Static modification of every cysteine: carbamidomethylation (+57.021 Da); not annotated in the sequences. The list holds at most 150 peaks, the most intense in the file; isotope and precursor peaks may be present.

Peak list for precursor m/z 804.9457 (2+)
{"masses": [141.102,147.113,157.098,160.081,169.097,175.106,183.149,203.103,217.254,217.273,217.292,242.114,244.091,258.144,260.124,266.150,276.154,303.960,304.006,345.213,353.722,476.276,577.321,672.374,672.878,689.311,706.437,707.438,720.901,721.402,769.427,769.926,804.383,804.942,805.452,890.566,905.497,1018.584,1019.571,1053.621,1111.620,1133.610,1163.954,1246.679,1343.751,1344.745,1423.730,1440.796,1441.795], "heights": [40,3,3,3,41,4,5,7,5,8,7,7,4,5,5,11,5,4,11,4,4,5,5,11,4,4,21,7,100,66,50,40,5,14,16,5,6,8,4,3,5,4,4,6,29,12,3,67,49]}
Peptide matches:
1) APPPLDLSQITSLEK (0.99)
Modified residues: none
Calculated mass: 1607.8770 Da
Mass error: -0.1 ppm
Bond coverage: 10 of 14
Protein match: Potassium voltage-gated channel subfamily B member 2 (kcnb2a, A0A8M2BAM8)
Location: 618-632
Protein's organism: Danio rerio
Neutral mass: 1607.877 Da
Order not fixed by the main ion series: L5-D6, S8-I10, S12-L13
Fragment matches: 141.102 = a2 | 147.113 = y1 | 169.097 = b2 | 258.144 = y2-H2O | 266.150 = b3 | 276.154 = y2 | 476.276 = y4 | 577.321 = y5 | 672.374 = y12++ | 672.878 = y12++ isotope | 720.901 = y13++ | 721.402 = y13++ isotope | 769.427 = y14++ | 769.926 = y14++ isotope | 804.942 = precursor++ | 905.497 = y8 | 1018.584 = y9 | 1133.610 = b11 | 1246.679 = y11 | 1343.751 = y12 | 1344.745 = y12 isotope | 1440.796 = y13 | 1441.795 = y13 isotope

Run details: Source species: Danio rerio. Protease used: trypsin. Instrument used: Q Exactive HF. Fragmentation used: HCD.